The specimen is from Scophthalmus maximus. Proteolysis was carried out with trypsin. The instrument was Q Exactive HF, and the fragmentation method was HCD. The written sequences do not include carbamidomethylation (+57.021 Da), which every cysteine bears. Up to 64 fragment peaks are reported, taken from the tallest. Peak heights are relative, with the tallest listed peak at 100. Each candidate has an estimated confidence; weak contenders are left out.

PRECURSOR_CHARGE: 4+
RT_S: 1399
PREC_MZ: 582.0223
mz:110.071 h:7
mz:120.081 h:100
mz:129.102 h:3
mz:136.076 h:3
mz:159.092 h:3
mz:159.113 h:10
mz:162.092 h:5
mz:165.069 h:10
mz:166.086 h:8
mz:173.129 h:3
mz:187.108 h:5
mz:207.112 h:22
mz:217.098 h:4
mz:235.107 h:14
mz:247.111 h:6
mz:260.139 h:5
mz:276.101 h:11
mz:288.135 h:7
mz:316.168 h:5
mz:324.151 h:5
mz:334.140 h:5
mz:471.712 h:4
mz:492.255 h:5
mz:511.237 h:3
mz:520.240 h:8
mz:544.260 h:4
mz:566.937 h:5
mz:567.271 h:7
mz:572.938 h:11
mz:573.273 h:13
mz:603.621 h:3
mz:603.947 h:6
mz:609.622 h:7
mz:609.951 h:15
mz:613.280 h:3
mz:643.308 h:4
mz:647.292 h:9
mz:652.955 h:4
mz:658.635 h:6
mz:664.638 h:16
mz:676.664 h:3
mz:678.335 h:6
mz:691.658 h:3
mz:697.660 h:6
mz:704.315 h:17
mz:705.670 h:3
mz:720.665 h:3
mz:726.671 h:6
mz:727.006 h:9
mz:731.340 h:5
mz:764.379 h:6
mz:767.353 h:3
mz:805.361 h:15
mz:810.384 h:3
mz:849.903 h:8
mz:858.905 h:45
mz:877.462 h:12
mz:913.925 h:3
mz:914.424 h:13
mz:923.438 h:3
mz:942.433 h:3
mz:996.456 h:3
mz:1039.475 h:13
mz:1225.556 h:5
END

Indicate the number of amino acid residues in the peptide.
20 residues long.

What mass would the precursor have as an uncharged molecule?
2324.060 Da [(m/z − 1.00728) × 4].

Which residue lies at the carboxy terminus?
Arginine, symbol R.

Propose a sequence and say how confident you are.
FSVM(ox)QPGTHVWPHTGPTNCR, very strong, 99%

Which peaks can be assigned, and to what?
110.071 is imm(H) | 120.081 is imm(F) | 159.092 is imm(W) | 159.113 is int. SV-CO | 187.108 is int. SV | 207.112 is a2 | 217.098 is b2-H2O | 235.107 is b2 | 247.111 is int. VM(ox) | 276.101 is int. M(ox)Q | 316.168 is b3-H2O | 324.151 is y5(2+) | 471.712 is y8(2+) | 492.255 is int. PGTHV | 511.237 is y9-H2O(2+) | 520.240 is y9(2+) | 572.938 is y15(3+) | 573.273 is y15(3+) iso1 | 613.280 is y10(2+) | 647.292 is y5 | 664.638 is y17(3+) | 678.335 is int. PGTHVW | 697.660 is y18(3+) | 704.315 is y6 | 726.671 is y19(3+) | 727.006 is y19(3+) iso1 | 731.340 is y12(2+) | 805.361 is y7 | 810.384 is y14(2+) | 849.903 is y15-H2O(2+) | 858.905 is y15(2+) | 913.925 is y16-H2O(2+) | 914.424 is y16-NH3(2+) | 942.433 is y8 | 996.456 is y17(2+) | 1039.475 is y9 | 1225.556 is y10